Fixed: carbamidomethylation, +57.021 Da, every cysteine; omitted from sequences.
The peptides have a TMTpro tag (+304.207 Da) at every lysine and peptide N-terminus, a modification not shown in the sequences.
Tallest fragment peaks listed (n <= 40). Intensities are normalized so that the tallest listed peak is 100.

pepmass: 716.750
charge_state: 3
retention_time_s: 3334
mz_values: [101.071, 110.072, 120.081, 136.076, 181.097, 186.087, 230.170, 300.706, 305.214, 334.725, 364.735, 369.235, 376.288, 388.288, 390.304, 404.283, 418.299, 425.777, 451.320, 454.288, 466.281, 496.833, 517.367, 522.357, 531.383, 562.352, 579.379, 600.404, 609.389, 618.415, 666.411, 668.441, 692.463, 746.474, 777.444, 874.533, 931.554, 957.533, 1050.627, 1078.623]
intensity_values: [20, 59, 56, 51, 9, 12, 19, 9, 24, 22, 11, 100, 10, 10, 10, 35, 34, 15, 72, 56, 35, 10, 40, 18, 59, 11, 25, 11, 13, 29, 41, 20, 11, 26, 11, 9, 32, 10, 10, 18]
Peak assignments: y1 at 451.320 | y2 at 522.357 | y3 at 609.389 | y4 at 666.411 | y6 at 957.533 | b1 at 404.283 | b2 at 517.367 | b3 at 618.415 | b4 at 746.474 | b5 at 874.533 | b6 at 931.554 | b7 at 1078.623 | y5-17 at 777.444 | b3-18 at 600.404 | a1 at 376.288 | a7 at 1050.627 | internal QG at 186.087 | imm Q at 101.071 | imm F at 120.081 | imm Y at 136.076 | whole tag at 305.214
Ranking:
* VLTQQGFIYQGSAK [almost certain]
Molecular formula: C86[13C]14H160N20[15N]4O27; Monoisotopic mass: 2147.2236 Da; Explained intensity: 51%; Protein: Protein-glutamine gamma-glutamyltransferase 2 (TGM2, P21980); Organism: Homo sapiens; Neutral mass: 2147.228 Da; Residues the ladder does not order: Y9-Q10

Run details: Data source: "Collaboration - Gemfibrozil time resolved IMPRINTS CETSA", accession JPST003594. The sample was obtained from Homo sapiens. Recorded for this sample: strain: PC3; fraction: 18. The proteins had been digested by trypsin. Acquired on Q Exactive with HCD.